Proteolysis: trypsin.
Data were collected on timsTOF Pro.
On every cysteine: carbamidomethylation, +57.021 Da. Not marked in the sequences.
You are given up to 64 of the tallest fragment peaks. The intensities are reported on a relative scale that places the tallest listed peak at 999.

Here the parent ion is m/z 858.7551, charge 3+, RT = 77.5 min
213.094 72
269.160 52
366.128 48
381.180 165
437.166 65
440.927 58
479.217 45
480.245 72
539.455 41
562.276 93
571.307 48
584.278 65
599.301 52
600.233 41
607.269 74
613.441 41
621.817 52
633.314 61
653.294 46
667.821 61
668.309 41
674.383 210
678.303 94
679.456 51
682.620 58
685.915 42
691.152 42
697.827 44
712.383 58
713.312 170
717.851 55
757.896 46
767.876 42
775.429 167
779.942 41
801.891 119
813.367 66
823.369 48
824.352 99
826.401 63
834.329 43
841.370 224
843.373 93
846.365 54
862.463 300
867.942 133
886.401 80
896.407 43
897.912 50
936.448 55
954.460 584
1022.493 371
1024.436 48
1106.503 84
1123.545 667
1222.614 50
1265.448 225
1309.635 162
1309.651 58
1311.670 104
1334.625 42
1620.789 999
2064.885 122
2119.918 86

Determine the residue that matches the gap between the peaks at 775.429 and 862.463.
That is a gap of 87.034, so it matches serine (S) (residue mass 87.032).

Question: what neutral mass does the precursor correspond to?
First m/z − 1.00728, then × 3: 2573.243 Da.

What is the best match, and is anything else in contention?
  IQSDYAYLPDVSVTCSTSDVVVR - 99%

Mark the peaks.
mz,ion
1620.789,y15
1123.545,y10
954.460,b8
1022.493,y9
862.463,y8
841.370,b7
674.383,y6
775.429,y7
1309.635,y12
801.891,y15-H2O²⁺
824.352,b7-NH3
678.303,b6
562.276,y10²⁺
1106.503,y10-NH3
607.269,b5
437.166,SDYA internal
936.448,b8-H2O
599.301,PDVSVT internal
1222.614,y11
823.369,b7-H2O
366.128,SDY internal
1334.625,b12-H2O

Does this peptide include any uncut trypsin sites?
None present.

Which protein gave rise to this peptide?
Zona pellucida sperm-binding protein 3 (si:ch211-67f13.7, A0A8C9X1A7, Sander lucioperca), residues 94 to 116.